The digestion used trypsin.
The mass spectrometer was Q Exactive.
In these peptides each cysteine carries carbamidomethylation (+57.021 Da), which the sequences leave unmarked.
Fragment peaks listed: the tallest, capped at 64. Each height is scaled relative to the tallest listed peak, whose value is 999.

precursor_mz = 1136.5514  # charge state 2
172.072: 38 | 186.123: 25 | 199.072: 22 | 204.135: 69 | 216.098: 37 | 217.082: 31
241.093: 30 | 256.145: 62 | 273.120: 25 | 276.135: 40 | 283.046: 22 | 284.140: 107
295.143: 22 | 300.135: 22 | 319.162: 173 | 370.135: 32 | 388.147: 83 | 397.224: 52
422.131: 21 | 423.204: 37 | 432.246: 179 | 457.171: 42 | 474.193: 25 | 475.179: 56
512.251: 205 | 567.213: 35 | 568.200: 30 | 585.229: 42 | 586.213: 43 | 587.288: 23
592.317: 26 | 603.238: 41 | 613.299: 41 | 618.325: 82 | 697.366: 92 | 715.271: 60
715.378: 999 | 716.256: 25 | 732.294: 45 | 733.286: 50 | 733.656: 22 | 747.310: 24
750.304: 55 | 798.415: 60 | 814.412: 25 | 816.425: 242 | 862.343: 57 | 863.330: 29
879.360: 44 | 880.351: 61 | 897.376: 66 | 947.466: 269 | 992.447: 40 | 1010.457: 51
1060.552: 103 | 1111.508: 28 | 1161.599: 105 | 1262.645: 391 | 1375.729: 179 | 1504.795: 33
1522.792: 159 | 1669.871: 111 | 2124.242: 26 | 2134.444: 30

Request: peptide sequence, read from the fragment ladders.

The uncharged mass of the precursor at m/z 1136.5514 (2+) is 2271.088 Da.

The y series is read from the C-terminus and starts from water plus a proton (19.018):
y2 204.135: +185.117 = tentatively G + K, order unknown
y3 319.162: +115.027 = D
y4 432.246: +113.084 = L/I
y5 618.325: +186.079 = W
y6 715.378: +97.053 = P
y7 816.425: +101.047 = T
y8 947.466: +131.041 = M
y9 1060.552: +113.086 = L/I
y10 1161.599: +101.047 = T
y11 1262.645: +101.046 = T
y12 1375.729: +113.084 = L/I
y13 1522.792: +147.063 = F
y14 1669.871: +147.079 = F
From the end of the y ladder to the whole peptide (MH+): 602.22 = a gap, left open

b-ion ladder, read starting at the N-terminus, from a single proton (1.007):
b2 217.082: +216.075 = tentatively D + T, or E + S, order unknown
b4 388.147: +171.065 = tentatively G + N, order unknown
b5 475.179: +87.032 = S
b6 603.238: +128.059 = Q
b7 750.304: +147.066 = F
b8 897.376: +147.072 = F
b9 1010.457: +113.081 = L/I
b10 1111.508: +101.051 = T

Partial sequence: <gap 216.075><gap 171.065>SQFFLTTLMTPWLD<gap 185.117>. I and L are not distinguished.

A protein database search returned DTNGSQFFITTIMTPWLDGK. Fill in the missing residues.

The gap of 216.075 is DT, calculated 216.075.
The gap of 171.065 is NG, calculated 171.064.
The gap of 185.117 is GK, calculated 185.116.
The whole peptide comes to 2271.088 Da, against 2271.088 measured.

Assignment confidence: almost certain
Peak identities: 204.14 [y2] | 319.16 [y3] | 432.25 [y4] | 618.33 [y5] | 715.38 [y6] | 816.43 [y7] | 947.47 [y8] | 1060.55 [y9] | 1161.60 [y10] | 1262.65 [y11] | 1375.73 [y12] | 1522.79 [y13] | 1669.87 [y14] | 217.08 [b2] | 388.15 [b4] | 475.18 [b5] | 603.24 [b6] | 750.30 [b7] | 897.38 [b8] | 1010.46 [b9] | 1111.51 [b10] | 186.12 [y2-H2O] | 697.37 [y6-H2O] | 798.42 [y7-H2O] | 1504.80 [y13-H2O] | 199.07 [b2-H2O] | 370.14 [b4-H2O] | 457.17 [b5-H2O] | 585.23 [b6-H2O] | 586.21 [b6-NH3] | 732.29 [b7-H2O] | 733.29 [b7-NH3] | 879.36 [b8-H2O] | 880.35 [b8-NH3] | 992.45 [b9-H2O] | 172.07 [internal NG] | 216.10 [internal TN] | 256.15 [internal PW-CO] | 273.12 [internal TNG] | 276.14 [internal QF] | 284.14 [internal PW] | 295.14 [internal FF] | 397.22 [internal PWL] | 423.20 [internal QFF] | 512.25 [internal PWLD]